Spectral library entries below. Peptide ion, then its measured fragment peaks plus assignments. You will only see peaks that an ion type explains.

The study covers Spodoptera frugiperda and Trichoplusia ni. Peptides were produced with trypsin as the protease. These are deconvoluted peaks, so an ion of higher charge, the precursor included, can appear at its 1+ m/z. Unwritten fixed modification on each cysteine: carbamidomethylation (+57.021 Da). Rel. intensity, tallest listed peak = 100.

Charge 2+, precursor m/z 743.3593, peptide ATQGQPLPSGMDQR
155.0818	3 <b2-H2O>
173.0924	2 <b2>
175.1196	1 <y1>
186.0878	3 <internal QG>
212.1036	1 <internal TQ-H2O>
230.1140	2 <internal TQ>
283.1406	6 <b3-H2O>
286.1507	1 <y2-NH3>
301.1509	2 <b3>
303.1778	16 <y2>
314.1462	6 <internal QGQ>
340.1623	1 <b4-H2O>
358.1721	5 <b4>
415.1945	2 <internal TQGQ>
468.2207	2 <b5-H2O>
469.2051	1 <b5-NH3>
486.2319	3 <b5>
488.1826	1 <internal PSGMD>
606.2661	2 <y5>
678.3561	1 <b7-H2O>
693.3027	2 <y6>
696.3691	1 <b7>
773.3289	3 <y7-NH3>
790.3526	40 <y7>
903.4384	4 <y8>
982.4816	1 <y9-H2O>
983.4672	2 <y9-NH3>
1000.4893	100 <y9>
1110.5387	2 <y10-H2O>
1111.5212	2 <y10-NH3>
1128.5513	2 <y10>
1168.5397	3 <y11-NH3>
1185.5701	16 <y11>
1295.6263	1 <y12-H2O>
Confidence: almost certain

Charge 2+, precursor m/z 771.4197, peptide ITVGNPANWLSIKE
129.1026	18 <internal VG-CO>
157.0970	2 <internal VG>
172.0719	2 <internal GN>
173.1288	9 <internal TV-CO>
183.1126	5 <internal TV-H2O>
187.1444	18 <a2>
197.1286	20 <b2-H2O>
201.1243	7 <internal TV>
215.1393	20 <b2>
258.1443	4 <y2-H2O>
259.1272	2 <y2-NH3>
271.1400	9 <internal VGN>
276.1555	24 <y2>
283.1420	11 <internal NPA>
296.1975	10 <b3-H2O>
371.2312	2 <b4>
372.1868	6 <internal TVGN>
389.2415	2 <y3>
414.2129	3 <internal NWL>
468.2485	4 <b5-NH3>
476.2722	14 <y4>
485.2709	5 <b5>
582.3043	10 <internal PANWL>
589.3570	8 <y5>
669.3369	4 <internal PANWLS>
775.4319	8 <y6>
889.4745	12 <y7>
936.4658	4 <b9-NH3>
960.5136	7 <y8>
1039.5569	4 <y9-H2O>
1057.5687	100 <y9>
1171.6046	7 <y10>
1228.6350	44 <y11>
1327.7063	21 <y12>
1428.7522	4 <y13>
Confidence: almost certain

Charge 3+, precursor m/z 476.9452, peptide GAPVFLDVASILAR
120.0808	4 <imm(F)>
169.1335	24 <internal PV-CO>
175.1190	10 <y1>
197.1289	21 <internal PV>
246.1553	6 <y2>
344.1972	7 <internal PVF>
359.2401	56 <y3>
472.3243	26 <y4>
559.3557	100 <y5>
572.3079	65 <internal PVFLD>
630.3934	45 <y6>
671.3738	17 <internal PVFLDV>
Confidence: almost certain